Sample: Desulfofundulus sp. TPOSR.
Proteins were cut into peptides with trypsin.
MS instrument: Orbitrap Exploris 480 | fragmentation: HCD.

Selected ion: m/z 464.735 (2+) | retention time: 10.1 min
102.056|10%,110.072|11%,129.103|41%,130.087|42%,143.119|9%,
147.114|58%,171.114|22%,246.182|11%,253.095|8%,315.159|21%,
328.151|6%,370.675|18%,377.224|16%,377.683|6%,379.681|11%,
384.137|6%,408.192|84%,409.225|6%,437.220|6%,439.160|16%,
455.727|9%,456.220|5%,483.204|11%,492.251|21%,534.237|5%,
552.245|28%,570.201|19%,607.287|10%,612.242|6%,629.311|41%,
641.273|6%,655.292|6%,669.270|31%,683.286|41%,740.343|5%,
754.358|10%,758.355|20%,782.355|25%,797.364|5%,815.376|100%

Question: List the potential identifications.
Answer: LGEHDMVK (prob. 99%)

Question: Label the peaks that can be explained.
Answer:
| m/z | ion |
|---|---|
| 815.376 | y7 |
| 408.192 | y7^2 |
| 147.114 | y1 |
| 130.087 | y1-NH3 |
| 629.311 | y5 |
| 683.286 | b6 |
| 129.103 | y1-H2O |
| 552.245 | b5 |
| 782.355 | b7 |
| 171.114 | b2 |
| 492.251 | y4 |
| 315.159 | y5^2 |
| 758.355 | y6 |
| 370.675 | y6-H2O^2 |
| 377.224 | y3 |
| 439.160 | GEHD internal |
| 110.072 | immonium H |
| 483.204 | HDMV internal |
| 246.182 | y2 |
| 379.681 | y6^2 |
| 754.358 | a7 |
| 102.056 | immonium E |
| 143.119 | a2 |
| 455.727 | precursor-H2O^2 |
| 253.095 | HD internal |
| 437.220 | b4 |
| 655.292 | a6 |
| 384.137 | HDM internal |
| 409.225 | a4 |
| 456.220 | precursor-NH3^2 |
| 534.237 | b5-H2O |
| 740.343 | y6-H2O |
| 797.364 | y7-H2O |